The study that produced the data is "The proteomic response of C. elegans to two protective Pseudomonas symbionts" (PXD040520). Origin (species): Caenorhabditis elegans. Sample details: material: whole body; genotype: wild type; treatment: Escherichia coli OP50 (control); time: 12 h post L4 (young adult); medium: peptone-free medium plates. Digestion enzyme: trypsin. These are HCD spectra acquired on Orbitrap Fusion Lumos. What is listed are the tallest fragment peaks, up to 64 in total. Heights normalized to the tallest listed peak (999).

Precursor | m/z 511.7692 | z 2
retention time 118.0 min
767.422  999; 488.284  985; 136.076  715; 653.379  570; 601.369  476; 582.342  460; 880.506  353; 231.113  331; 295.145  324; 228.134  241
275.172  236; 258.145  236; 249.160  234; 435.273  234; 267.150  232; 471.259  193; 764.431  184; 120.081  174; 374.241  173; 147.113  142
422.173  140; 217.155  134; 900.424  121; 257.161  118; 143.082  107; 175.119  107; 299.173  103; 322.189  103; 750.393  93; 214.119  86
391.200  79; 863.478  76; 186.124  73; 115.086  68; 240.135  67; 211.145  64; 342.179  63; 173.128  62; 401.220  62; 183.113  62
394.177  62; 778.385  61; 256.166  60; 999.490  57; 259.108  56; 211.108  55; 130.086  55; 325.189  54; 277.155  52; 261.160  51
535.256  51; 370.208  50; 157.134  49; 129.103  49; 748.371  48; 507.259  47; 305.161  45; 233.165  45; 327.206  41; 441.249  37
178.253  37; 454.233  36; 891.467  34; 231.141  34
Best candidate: [Gln->pyro-Glu]-QFYINVQK
How sure: 0.99
Lower-ranked matches: none
Chemical formula: C49H71N11O13
Matched intensity: 51%
Cleavages seen: 6 of 7
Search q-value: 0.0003
Order taken from the database: Q1-F2
Peak annotations:
y4 488.284
immonium Y 136.076
y5 601.369
a2 231.113
IN internal 228.134
y2 275.172
y2-NH3 258.145
YI-CO internal 249.160
y4-NH3 471.259
y6 764.431
immonium F 120.081
y3 374.241
y1 147.113
b3 422.173
y2-H2O 257.161
NV internal 214.119
YIN internal 391.200
NV-CO internal 186.124
NVQ internal 342.179
a3 394.177
b2 259.108
y1-NH3 130.086
YI internal 277.155
b4 535.256
y1-H2O 129.103
b6 748.371
a4 507.259
INV internal 327.206